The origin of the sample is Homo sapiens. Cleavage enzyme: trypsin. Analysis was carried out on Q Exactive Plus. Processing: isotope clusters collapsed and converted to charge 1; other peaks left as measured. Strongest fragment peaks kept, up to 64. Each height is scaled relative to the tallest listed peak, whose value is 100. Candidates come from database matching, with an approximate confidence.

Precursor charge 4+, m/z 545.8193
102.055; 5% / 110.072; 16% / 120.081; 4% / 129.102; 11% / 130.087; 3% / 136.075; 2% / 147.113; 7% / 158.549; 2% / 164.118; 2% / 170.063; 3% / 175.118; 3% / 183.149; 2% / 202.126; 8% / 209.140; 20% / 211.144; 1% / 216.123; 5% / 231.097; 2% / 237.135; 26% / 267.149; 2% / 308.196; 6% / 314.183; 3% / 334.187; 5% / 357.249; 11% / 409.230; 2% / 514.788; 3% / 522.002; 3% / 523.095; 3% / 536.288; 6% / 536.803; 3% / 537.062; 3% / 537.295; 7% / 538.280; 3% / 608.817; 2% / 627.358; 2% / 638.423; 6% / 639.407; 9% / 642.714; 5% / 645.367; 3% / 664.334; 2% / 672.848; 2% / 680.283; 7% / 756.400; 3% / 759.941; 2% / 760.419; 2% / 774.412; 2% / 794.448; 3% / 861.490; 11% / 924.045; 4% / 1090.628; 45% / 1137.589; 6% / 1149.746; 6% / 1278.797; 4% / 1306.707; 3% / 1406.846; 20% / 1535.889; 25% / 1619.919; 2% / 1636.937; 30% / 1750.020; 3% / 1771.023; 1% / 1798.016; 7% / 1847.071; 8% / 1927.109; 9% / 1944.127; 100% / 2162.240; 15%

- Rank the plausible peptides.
  HVPPLTEEQLNRKPALPLK, probability 0.99

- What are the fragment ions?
  102.055 (Imm-E), 110.072 (Imm-H), 129.102 (y1-H2O), 130.087 (y1-NH3), 147.113 (y1), 183.149 (internal PL-CO), 209.140 (a2), 211.144 (internal PL), 216.123 (b4^2), 231.097 (internal TE), 237.135 (b2), 308.196 (internal PPL), 314.183 (b6-H2O^2), 334.187 (b3), 357.249 (y3), 627.358 (b6-H2O), 638.423 (y6), 639.407 (y11^2), 645.367 (b6), 756.400 (b7-H2O), 759.941 (y13-NH3^2), 774.412 (b7), 924.045 (y16^2), 1090.628 (p^2), 1149.746 (y10), 1406.846 (y12), 1535.889 (y13), 1619.919 (y14-NH3), 1636.937 (y14), 1750.020 (y15), 1847.071 (y16), 1927.109 (y17-NH3), 1944.127 (y17)

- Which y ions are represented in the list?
  y1, y3, y6, y10, y11, y12, y13, y14, y15, y16 and y17.

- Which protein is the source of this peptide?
  CTD small phosphatase-like protein 2 (CTDSPL2, Q05D32), residues 263 to 281.

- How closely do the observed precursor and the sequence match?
  That is an error of +0.2 ppm, since the calculated m/z is 545.8192.

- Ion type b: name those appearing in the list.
  b2, b3, b4, b6 and b7.